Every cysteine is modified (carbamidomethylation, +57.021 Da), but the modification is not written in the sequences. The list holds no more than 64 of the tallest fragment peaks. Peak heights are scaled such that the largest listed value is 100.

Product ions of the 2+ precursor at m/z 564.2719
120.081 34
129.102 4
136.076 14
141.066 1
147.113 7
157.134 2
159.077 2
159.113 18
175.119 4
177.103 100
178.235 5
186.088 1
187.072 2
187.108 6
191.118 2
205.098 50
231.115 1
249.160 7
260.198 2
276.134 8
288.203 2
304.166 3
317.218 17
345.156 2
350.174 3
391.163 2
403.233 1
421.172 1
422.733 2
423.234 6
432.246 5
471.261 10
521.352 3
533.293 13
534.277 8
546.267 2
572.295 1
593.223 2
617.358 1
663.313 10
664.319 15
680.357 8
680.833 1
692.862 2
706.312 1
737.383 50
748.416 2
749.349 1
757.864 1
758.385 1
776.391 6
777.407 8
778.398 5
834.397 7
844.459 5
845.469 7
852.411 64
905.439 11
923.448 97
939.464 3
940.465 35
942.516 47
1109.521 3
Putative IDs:
#1 GFADGFTDGLK | 99%
Mods: none | Mass error: -0.2 ppm | Backbone bonds with an ion: 9 of 10 | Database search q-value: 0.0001 | Measured neutral mass: 1126.529 Da
Fragment annotation:
- 177.103: a2+
- 923.448: y9+
- 852.411: y8+
- 737.383: y7+
- 205.098: b2+
- 120.081: immonium F
- 317.218: y3+
- 533.293: y5+
- 905.439: y9-H2O+
- 276.134: b3+
- 680.357: y6+
- 147.113: y1+
- 834.397: y8-H2O+
- 432.246: y4+
- 129.102: y1-H2O+
- 187.072: int. AD
- 159.077: int. AD-CO
- 260.198: y2+
- 391.163: b4+
- 421.172: int. DGFT

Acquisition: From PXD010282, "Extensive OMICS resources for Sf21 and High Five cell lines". Organisms in this study: Spodoptera frugiperda and Trichoplusia ni. Conditions of this sample: strain: High Five; material: cells; extract: tryptic peptides, high pH reversed-phase prefractionated; method: MaxQuant Andromeda peak list, HCD FTMS. The peptides come from proteins digested with trypsin. Peaks come from MaxQuant's processed lists, in which most multiply charged fragments are given as 1+.